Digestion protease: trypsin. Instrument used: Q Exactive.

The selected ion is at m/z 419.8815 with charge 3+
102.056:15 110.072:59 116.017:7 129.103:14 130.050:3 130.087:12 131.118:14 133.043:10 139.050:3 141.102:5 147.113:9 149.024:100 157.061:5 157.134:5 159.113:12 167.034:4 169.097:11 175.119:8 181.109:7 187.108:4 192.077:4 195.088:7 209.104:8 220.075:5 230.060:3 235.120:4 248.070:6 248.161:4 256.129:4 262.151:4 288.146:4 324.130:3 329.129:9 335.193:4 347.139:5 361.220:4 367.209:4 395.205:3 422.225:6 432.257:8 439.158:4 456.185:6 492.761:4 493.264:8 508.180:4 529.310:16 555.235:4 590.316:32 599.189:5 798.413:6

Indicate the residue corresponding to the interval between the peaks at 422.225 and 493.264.
The spacing comes out at 71.039. That corresponds to alanine (A), residue mass 71.037.

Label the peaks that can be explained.
Imm-H at 110.072; y1-H2O+ at 129.103; y1-NH3+ at 130.087; Imm-C(cam) at 133.043; y1+ at 147.113; y2+ at 248.161; PAS internal at 256.129; C[+57.0215]SV-H2O internal at 329.129; y3+ at 335.193; C[+57.0215]SV internal at 347.139; SVAH internal at 395.205; y4+ at 422.225; y10++ at 492.761; y5+ at 493.264; y6+ at 590.316; y8+ at 798.413

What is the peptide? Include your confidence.
IC[+57.0215]SVAHPASSTK
Match confidence: confident

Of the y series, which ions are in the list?
y1, y2, y3, y4, y5, y6, y8 and y10.

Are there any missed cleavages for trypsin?
None present.

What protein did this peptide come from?
Immunoglobulin heavy constant mu (IGHM, H9GZQ9), residues 210 to 221.